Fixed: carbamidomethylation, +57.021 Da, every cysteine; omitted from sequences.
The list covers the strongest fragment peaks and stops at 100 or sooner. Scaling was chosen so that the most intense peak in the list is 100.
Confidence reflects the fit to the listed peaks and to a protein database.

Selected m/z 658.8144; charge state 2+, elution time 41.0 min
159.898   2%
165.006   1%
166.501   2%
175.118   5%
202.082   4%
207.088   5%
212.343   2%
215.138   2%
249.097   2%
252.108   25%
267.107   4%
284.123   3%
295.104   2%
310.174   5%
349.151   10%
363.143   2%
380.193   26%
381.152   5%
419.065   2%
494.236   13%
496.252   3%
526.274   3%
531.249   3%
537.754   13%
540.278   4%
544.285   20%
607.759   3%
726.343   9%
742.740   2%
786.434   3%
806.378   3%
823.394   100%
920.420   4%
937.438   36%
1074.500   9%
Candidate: LEHNPGEYTTR (confident, 99%)
Formula: C56H85N17O20 | Mass error: -1.1 ppm | Share of listed intensity explained: 77% | Source protein: Transcription termination factor Rho (rho, Q6MRL2) | Location: 311-321
Annotated peaks:
  823.394 y7
  937.438 y8
  380.193 b3
  252.108 HN internal
  494.236 b4
  537.754 y9++
  1074.500 y9
  726.343 y6
  381.152 EHN internal
  175.118 y1
  920.420 y8-NH3
  540.278 y4
  267.107 EH internal
  284.123 PGE internal
  249.097 EH-H2O internal
  363.143 EHN-H2O internal
  215.138 a2

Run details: Sample details: organism: Bdellovibrio bacteriovorus; material: cells; extract: whole cell extract; method: Q Exactive, HCD, 120 min gradient. Proteins were subjected to digestion with trypsin. Peptide fragmentation: HCD.